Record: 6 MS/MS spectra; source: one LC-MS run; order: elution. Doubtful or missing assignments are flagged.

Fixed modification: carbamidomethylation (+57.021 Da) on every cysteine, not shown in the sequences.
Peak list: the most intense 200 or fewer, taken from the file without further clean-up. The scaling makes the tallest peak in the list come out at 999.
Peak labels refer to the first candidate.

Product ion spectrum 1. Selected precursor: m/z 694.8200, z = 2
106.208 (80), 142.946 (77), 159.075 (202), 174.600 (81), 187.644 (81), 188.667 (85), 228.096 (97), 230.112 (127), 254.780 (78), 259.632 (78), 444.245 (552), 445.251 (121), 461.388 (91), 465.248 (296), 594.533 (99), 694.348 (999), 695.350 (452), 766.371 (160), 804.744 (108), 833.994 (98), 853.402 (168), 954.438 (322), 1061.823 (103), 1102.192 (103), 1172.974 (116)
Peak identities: y9 954.438, b2 159.075, y8 853.402, y7 766.371, b3-H2O 228.096
Assignment: SASTSTSTSTSTNR picked at isotope +1, probability 90%
Matched intensity: 20% | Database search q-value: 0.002

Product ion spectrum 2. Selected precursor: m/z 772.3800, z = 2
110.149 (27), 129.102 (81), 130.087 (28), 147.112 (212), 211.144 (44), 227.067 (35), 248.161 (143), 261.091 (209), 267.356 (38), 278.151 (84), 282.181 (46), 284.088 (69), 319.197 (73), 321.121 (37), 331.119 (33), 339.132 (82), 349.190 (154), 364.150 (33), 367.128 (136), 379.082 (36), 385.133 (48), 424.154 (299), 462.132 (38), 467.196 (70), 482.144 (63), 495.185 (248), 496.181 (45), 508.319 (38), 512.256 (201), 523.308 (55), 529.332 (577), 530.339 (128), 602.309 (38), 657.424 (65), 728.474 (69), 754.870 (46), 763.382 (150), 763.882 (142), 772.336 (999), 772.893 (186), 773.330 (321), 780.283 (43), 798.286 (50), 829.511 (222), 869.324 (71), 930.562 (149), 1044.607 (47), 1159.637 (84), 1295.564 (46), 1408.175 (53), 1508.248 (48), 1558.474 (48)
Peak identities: y5 529.332, y8 829.511, y1 147.112, parent-H2O++ 763.382, y9 930.562, y2 248.161, parent-H2O++ isotope 763.882, b4-H2O 367.128, y5 isotope 530.339, y11 1159.637, y1-H2O 129.102, y3 319.197, b9-H2O 869.324, y7 728.474, b3 284.088, y6 657.424, b5-H2O 482.144, b8-H2O 798.286, b4 385.133, y10 1044.607, int. PLA 282.181, int. PL 211.144, b2 227.067, y1-NH3 130.087
Assignment: EN[Ammonia-loss]GTDNTTAKPLATK, probability 70%

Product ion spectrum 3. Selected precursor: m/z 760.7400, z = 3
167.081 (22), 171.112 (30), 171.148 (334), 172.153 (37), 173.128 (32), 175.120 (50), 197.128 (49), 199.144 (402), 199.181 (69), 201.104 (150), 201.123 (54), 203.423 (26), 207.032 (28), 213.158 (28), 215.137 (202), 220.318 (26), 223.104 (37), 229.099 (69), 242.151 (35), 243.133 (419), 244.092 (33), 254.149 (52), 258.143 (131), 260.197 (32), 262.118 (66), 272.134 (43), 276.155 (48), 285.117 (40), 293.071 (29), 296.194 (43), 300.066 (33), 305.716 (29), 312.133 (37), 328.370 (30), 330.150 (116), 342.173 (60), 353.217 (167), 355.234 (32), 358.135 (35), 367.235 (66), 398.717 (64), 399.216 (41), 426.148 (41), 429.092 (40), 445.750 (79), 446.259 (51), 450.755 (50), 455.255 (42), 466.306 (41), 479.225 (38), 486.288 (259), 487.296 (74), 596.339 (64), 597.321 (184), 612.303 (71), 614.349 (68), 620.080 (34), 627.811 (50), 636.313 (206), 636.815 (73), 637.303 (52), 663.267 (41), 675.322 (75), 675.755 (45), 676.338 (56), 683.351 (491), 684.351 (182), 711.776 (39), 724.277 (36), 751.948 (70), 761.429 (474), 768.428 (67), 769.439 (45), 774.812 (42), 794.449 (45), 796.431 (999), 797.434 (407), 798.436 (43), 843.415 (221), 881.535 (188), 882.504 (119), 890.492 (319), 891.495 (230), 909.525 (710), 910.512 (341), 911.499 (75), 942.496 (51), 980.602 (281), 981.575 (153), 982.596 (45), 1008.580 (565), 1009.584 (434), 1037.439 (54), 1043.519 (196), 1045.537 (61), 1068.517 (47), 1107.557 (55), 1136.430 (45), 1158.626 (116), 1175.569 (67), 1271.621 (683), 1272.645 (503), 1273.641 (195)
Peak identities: b8 796.431, b9 909.525, y11 1271.621, b10 1008.580, b7 683.351, b10 isotope 1009.584, int. IE 243.133, b8 isotope 797.434, y4 486.288, y7 843.415, y11++ 636.313, int. IE-CO 215.137, y9 1043.519, y5-NH3 597.321, b7 isotope 684.351, int. PM-CO 201.104, y2-H2O 258.143, y4 isotope 487.296, y11++ isotope 636.815, b6 612.303, int. PM 229.099, y5 614.349, a8 768.428, b8++ 398.717, y5-H2O 596.339, b7++ 342.173, int. TV 201.123, y8 942.496, b9-H2O++ 446.259, y11-NH3++ 627.811, int. PV 197.128, y2 276.155, b8 2nd isotope 798.436, b2 272.134, b9++ 455.255, b8++ isotope 399.216, int. NDQ 358.135, int. GAI 242.151, int. DQ 244.092, int. GAIL 355.234, int. TV-CO 173.128, int. LV 213.158
Assignment: RDPVSGAILVPMTVNDQPIEK picked at isotope +1, probability 99%
Matched intensity: 56% | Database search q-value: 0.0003

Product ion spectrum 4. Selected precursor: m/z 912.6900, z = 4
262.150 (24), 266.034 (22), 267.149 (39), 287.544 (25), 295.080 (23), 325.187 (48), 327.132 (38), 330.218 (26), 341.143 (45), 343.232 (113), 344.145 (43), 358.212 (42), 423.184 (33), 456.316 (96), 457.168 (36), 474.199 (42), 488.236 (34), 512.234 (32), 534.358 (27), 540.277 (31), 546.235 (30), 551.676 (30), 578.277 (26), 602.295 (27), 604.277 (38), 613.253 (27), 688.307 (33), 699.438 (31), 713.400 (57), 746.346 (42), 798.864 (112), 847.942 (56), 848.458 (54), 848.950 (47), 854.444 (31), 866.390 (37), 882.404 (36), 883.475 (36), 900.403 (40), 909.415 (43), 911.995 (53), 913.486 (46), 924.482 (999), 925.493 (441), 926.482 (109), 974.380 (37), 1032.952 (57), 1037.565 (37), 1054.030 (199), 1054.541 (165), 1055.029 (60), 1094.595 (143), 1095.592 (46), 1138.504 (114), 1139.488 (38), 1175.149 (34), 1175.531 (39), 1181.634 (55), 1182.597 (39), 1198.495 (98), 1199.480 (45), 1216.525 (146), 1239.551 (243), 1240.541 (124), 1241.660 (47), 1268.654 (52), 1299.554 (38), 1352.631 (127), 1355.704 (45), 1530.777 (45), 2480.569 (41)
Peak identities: y19++ 1054.030, b11 1216.525, b21-NH3++ 1138.504, y3 343.232, b11-H2O 1198.495, y4 456.316, y15++ 847.942, int. PVQ 325.187, y11 1241.660, int. PQD 341.143, b7-H2O 746.346, y16++ 883.475, b5-H2O 512.234, y6 699.438
Assignment: ELESAAYDHAEPVQPEDAPQDIANDELKDIPVK picked at isotope +1, probability 85%
Matched intensity: 20% | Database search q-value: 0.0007

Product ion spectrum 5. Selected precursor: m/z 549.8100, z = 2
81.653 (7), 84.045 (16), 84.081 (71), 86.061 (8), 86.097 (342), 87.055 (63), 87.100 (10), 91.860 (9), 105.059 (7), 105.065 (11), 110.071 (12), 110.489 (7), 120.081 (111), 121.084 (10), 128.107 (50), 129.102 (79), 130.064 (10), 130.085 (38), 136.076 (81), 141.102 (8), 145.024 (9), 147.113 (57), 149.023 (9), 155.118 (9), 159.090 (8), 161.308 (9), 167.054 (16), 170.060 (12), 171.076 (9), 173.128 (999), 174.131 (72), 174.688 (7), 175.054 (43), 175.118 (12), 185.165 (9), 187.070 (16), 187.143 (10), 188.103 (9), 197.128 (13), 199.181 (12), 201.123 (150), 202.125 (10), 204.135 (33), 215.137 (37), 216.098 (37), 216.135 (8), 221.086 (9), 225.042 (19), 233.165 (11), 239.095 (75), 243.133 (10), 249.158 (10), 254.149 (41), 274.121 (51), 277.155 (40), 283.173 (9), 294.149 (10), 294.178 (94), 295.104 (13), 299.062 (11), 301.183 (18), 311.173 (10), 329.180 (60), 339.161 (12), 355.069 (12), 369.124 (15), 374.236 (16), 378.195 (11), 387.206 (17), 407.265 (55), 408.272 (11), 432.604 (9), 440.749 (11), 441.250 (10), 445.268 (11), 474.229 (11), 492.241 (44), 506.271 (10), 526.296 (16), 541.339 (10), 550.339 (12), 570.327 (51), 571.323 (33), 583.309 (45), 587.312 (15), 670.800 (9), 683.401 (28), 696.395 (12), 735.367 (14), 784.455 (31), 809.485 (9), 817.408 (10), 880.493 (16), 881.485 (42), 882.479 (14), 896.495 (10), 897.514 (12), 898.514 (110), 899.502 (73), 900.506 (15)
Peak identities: a2 173.128, immonium L/I 86.097, b2 201.123, immonium F 120.081, y7 898.514, y2 294.178, immonium Y 136.076, y1-H2O 129.102, a2 isotope 174.131, immonium K-NH3 84.081, immonium N 87.055, int. INT 329.180, y1 147.113, y3 407.265, y4 570.327, int. NTLY 492.241, y7-NH3 881.485, y2-NH3 277.155, y1-NH3 130.085, int. NT 216.098, int. TL 215.137, y6 784.455, y5 683.401, y7-H2O 880.493, int. TL-H2O 197.128, y7-H2O++ 440.749, int. INT-H2O 311.173, immonium F isotope 121.084, immonium L/I isotope 87.100, int. TL-CO 187.143, y7-H2O++ isotope 441.250, b2 isotope 202.125, int. NT-CO 188.103
Assignment: SINTLYLFK, probability 99%
Matched intensity: 72% | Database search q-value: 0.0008

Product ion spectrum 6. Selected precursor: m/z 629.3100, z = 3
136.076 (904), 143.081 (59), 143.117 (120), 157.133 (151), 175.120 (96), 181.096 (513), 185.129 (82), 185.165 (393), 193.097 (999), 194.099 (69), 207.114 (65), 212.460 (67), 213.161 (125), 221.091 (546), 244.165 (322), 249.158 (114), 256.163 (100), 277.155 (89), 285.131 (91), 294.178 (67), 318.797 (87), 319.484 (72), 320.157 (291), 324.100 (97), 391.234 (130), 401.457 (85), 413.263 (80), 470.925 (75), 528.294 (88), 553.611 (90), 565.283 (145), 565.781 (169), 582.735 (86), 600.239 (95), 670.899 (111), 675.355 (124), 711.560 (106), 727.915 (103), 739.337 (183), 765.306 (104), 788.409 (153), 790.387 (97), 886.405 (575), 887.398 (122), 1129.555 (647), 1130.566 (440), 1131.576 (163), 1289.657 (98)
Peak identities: a2 193.097, immonium Y 136.076, y9 1129.555, b2 221.091, y9 isotope 1130.566, int. VI-CO 185.165, y2 244.165, b3 320.157, int. PELDFH 739.337, y9++ isotope 565.781, y9 2nd isotope 1131.576, y9++ 565.283, y3 391.234, int. VI 213.161, y5 675.355, int. IY-CO 249.158, y6 790.387, int. YC 324.100, int. FH 285.131, int. IY 277.155, y4 528.294, a2 isotope 194.099
Assignment: GYVIYCPELDFHFPK picked at isotope +1, probability 99%
Matched intensity: 65% | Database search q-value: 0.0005

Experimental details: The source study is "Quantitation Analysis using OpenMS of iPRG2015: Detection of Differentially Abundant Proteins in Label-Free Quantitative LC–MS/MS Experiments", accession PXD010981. The sample material stems from Saccharomyces cerevisiae. Benchmark study testing how statistical analysis affects the detection of differentially abundant proteins in label-free LC-MS/MS. Four samples with a constant yeast tryptic digest background were spiked with six proteins at different known amounts, and each sample was analysed in three acquisitions. This project holds the OpenMS analysis exported to mzTab. Yeast tryptic digest (200 ng) spiked with six protein digests; reduced, iodoacetamide-alkylated, trypsin digested; 110 min C18 nanoLC gradient on Easy-nLC 1000; Q Exactive DDA top-10 HCD, profile mode. Sample conditions: strain: S288c (ATCC 204508); material: tryptic digest of whole cells with spiked-in protein digests; spike-in mixture: sample 1. Digestion enzyme: trypsin. Note that the data were acquired on Q Exactive with HCD fragmentation.